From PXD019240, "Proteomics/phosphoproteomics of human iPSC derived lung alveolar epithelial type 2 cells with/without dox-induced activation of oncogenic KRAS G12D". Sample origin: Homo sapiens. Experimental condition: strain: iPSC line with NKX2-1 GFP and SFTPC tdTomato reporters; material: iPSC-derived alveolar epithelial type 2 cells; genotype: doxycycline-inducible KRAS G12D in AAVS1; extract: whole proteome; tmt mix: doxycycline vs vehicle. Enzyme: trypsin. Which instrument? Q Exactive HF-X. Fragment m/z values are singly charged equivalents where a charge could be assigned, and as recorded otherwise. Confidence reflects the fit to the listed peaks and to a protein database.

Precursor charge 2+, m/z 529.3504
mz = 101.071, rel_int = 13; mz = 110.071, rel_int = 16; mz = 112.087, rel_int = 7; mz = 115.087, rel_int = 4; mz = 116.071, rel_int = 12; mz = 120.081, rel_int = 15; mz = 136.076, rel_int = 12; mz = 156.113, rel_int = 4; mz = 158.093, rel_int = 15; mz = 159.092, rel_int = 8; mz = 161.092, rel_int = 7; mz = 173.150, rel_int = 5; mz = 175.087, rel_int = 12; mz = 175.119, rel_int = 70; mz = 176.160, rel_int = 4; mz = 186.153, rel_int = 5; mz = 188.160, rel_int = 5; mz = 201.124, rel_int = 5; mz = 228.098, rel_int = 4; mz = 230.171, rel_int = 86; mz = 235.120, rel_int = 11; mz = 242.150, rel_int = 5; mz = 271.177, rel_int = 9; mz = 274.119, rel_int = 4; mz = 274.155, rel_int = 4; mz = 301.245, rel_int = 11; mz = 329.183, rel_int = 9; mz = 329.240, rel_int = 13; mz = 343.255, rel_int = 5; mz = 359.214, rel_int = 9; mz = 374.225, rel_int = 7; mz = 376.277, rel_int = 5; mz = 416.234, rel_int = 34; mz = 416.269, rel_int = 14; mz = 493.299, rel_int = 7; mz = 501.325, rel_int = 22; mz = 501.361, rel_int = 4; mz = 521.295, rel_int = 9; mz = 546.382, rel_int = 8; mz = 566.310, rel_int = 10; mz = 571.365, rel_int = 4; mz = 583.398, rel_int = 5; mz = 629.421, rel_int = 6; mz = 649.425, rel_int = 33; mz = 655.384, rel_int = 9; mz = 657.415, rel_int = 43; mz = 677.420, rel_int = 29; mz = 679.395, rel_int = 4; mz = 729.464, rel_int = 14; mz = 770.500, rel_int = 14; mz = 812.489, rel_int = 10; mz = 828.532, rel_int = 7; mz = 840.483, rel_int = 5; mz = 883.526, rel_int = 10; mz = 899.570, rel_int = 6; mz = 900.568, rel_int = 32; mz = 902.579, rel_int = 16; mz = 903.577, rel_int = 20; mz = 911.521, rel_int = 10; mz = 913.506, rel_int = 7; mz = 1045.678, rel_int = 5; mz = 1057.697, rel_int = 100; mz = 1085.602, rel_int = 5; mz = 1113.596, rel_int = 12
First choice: [+229.1629]-VSLQLLR (90%)
Modified residues: a TMT 6/10/11-plex tag on the N-terminus
Molecular formula: C45[13C]4H89N12[15N]O12
Monoisotopic mass: 1056.6858 Da
Precursor mass error: +0.4 ppm
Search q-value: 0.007
Source protein: Laminin subunit alpha-5 (LAMA5, O15230)
Location: 3181-3187
Organism: Homo sapiens
Stretches of unproven order: L3-Q4
Annotation: 101.071 [imm(Q)], 112.087 [imm(R-17)], 158.093 [y(1)-17], 175.119 [y(1)], 230.171 [whole tag], 271.177 [y(2)-17], 301.245 [a(1)], 329.183 [int SLQ], 329.240 [b(1)], 416.269 [b(2)], 501.361 [a(3)], 629.421 [a(4)], 657.415 [b(4)], 729.464 [y(6)], 770.500 [b(5)], 1057.697 [p]